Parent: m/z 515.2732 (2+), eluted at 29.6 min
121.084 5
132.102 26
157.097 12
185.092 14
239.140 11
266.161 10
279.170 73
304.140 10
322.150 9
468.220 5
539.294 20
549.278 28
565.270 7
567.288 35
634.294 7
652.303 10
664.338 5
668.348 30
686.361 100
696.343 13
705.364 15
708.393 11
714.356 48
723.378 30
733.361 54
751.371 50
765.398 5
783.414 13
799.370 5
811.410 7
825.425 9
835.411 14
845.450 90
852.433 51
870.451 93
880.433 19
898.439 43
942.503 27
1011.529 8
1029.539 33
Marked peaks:
y1 +L	132.10
y2 +F	279.17
y6	708.39
y7 +H	845.45
y8 +P	942.50
b2 +SP	185.09
b3 +H	322.15
b5 +KD	565.27
b6 +S	652.30
b7 +V	751.37
b8 +F	898.44
b3-H2O	304.14
b6-H2O	634.29
b7-H2O	733.36
b8-H2O	880.43
a2	157.10
a7	723.38
a8	870.45
p	1029.54
int(HK)	266.16
int(HKDS)	468.22
int(PHKDSV)	664.34
Hits: {"SPHKDSVFL": 0.99}
Molecular formula: C47H72N12O14; Explained intensity: 61%; Bond coverage: 7 of 8; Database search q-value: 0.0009; Taxon: Homo sapiens; Neutral mass: 1028.532 Da; Residues the ladder does not order: K4-D5

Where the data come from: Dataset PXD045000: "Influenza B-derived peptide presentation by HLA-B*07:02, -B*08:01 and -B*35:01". The sample is from Homo sapiens. Sample details: strain: C1R.B*07:02; material: B-lymphoblastoid cells; genotype: transfected with HLA-B*07:02; treatment: uninfected; extract: HLA class I peptides immunopurified with W6/32 antibody; fraction: pool 8. Protease digestion: not performed. Acquisition instrument: Q Exactive.